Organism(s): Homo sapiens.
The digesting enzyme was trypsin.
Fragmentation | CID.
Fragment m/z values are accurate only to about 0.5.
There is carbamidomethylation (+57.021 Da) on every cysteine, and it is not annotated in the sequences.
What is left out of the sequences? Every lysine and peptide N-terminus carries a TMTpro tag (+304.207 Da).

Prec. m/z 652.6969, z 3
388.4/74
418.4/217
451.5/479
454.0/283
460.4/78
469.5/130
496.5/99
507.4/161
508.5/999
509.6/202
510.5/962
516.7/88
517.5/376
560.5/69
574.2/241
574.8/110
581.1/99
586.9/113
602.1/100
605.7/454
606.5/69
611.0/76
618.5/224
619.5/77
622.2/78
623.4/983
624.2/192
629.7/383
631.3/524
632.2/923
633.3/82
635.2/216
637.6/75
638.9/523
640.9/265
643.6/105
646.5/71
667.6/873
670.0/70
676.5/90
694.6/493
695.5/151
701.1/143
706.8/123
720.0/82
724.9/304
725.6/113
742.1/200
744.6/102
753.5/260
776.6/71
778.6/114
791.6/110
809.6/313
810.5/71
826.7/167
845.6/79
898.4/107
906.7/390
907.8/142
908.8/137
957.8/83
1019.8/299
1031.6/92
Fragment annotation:
b(1)	418.4
y(1)	451.5
y(6)-H2O²⁺	460.4
y(6)²⁺	469.5
y(2)	508.5
y(2) 13C	509.6
b(6)²⁺	510.5
b(2)	517.5
b(3)	618.5
b(3) 13C	619.5
y(3)	623.4
y(3) 13C	624.2
b(8)²⁺	632.2
b(9)²⁺	667.6
y(9)²⁺	670.0
y(4)	694.6
y(4) 13C	695.5
b(10)²⁺	724.9
b(11)-H2O²⁺	744.6
b(11)²⁺	753.5
b(4)	778.6
y(5)	809.6
y(5) 13C	810.5
b(5)	906.7
b(5) 13C	907.8
b(6)	1019.8
Best candidate: IVTCQLQDADGK
Assignment confidence: near certain, 99%
Modified residues: only the fixed ones
Formula: C71[13C]14H144N18[15N]4O27S
Monoisotopic mass: 1955.0643 Da
Mass error: +2.3 ppm
Backbone bonds with an ion: 11 of 11
Source protein: B-cell receptor CD22 (CD22, P20273)
Position in protein: 216-227
Organism: Homo sapiens
Observed mass: 1955.069 Da
Residues whose order the peaks leave open: none